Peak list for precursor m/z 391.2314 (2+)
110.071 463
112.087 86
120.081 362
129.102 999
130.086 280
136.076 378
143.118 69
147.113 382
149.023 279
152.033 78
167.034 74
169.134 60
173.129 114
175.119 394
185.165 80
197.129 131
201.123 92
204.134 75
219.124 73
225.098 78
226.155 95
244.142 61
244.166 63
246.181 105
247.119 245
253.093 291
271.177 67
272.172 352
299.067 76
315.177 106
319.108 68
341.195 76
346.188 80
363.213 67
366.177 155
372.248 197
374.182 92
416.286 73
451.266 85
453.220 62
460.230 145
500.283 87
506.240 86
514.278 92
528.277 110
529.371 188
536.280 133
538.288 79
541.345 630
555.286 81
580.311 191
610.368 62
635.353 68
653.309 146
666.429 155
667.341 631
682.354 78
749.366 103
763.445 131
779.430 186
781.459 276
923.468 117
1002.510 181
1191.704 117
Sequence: DHLLGVK
Conf.: 0.99
Competing matches: none close
Precursor error: -1.5 ppm; Precursor neutral mass: 780.448 Da; Order not shown by the fragments: L4-G5
Matched peaks: 147.113 -> y(1)+, 246.181 -> y(2)+, 416.286 -> y(4)+, 529.371 -> y(5)+, 666.429 -> y(6)+, 253.093 -> b(2)+, 366.177 -> b(3)+, 536.280 -> b(5)+, 635.353 -> b(6)+, 129.102 -> y(1)-H2O+, 130.086 -> y(1)-NH3+, 225.098 -> a(2)+, 781.459 -> parent+, 110.071 -> immonium H

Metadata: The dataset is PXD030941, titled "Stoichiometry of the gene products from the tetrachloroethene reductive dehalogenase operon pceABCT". The enzyme used for digestion was trypsin. Tandem mass spectra were obtained on Orbitrap Exploris 480.